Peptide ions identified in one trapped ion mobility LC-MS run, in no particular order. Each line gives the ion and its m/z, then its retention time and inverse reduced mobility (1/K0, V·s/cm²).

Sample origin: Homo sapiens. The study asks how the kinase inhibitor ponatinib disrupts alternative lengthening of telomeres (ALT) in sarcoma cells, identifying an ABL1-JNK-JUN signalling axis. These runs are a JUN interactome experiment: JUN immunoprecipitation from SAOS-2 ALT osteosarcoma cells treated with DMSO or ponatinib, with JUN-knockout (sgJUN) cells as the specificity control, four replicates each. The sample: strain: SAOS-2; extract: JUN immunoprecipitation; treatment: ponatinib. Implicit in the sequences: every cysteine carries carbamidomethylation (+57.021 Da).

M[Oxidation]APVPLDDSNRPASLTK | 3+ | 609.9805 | 31.5 min | 0.775
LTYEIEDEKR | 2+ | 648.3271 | 21.9 min | 0.919
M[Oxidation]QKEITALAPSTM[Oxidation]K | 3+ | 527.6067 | 21.5 min | 0.795
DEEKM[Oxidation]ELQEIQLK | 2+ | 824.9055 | 35.4 min | 1.043
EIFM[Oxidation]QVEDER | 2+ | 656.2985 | 34.1 min | 0.898
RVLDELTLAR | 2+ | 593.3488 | 39.8 min | 0.871